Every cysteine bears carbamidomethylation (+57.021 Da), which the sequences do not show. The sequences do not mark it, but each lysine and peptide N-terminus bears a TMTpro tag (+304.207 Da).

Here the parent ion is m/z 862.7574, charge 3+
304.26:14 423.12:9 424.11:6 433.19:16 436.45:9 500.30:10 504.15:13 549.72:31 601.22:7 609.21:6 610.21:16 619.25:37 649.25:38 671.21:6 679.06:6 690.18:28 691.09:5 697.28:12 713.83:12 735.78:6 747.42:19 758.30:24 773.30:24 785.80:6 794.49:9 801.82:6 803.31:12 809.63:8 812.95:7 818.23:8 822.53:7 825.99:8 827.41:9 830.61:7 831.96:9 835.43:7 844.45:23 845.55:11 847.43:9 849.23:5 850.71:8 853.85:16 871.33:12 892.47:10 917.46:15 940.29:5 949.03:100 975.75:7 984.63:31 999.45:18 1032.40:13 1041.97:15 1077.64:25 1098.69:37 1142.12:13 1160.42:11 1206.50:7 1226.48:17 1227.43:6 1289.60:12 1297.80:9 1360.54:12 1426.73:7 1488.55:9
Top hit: N[Ammonia-loss]DLQLQVQAEQDNLADAEER - toss-up or NDLQ[Ammonia-loss]LQVQAEQDNLADAEER - long shot
Neutral mass: 2585.250 Da
Fragment annotation, assuming the first:
304.26 14 y2
423.12 9 unknown
424.11 6 unknown
433.19 16 y3
436.45 9 unknown
500.30 10 b2-17 or b6(2+)
504.15 13 y4
549.72 31 b7(2+)
601.22 7 y5-18
609.21 6 unknown
610.21 16 unknown
619.25 37 y5
649.25 38 b9(2+)
671.21 6 unknown
679.06 6 unknown
690.18 28 y6
691.09 5 y6 13C
697.28 12 unknown
713.83 12 b10(2+)
735.78 6 y13-18(2+)
747.42 19 unknown
758.30 24 b4
773.30 24 unknown
785.80 6 unknown
794.49 9 y14(2+)
801.82 6 unknown
803.31 12 y7
809.63 8 unknown
812.95 7 unknown
818.23 8 unknown
822.53 7 unknown
825.99 8 unknown
827.41 9 unknown
830.61 7 unknown
831.96 9 unknown
835.43 7 b12(2+)
844.45 23 unknown
845.55 11 unknown
847.43 9 unknown
849.23 5 y15-18(2+)
850.71 8 unknown
853.85 16 unknown
871.33 12 b5
892.47 10 b13(2+)
917.46 15 y8
940.29 5 unknown
949.03 100 b14(2+)
975.75 7 unknown
984.63 31 b15(2+)
999.45 18 b6
1032.40 13 y9
1041.97 15 b16(2+)
1077.64 25 b17(2+)
1098.69 37 b7
1142.12 13 b18(2+)
1160.42 11 y10
1206.50 7 b19(2+)
1226.48 17 b8
1227.43 6 b8 13C
1289.60 12 y11
1297.80 9 b9
1360.54 12 y12
1426.73 7 b10
1488.55 9 y13

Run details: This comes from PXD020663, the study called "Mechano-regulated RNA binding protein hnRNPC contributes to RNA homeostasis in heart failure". The biological source of the sample is Homo sapiens. Proteins were cut into peptides with trypsin. Precursors were fragmented using CID; instrument: Orbitrap Fusion Lumos. Fragment masses are of low resolution, good to about 0.5 m/z.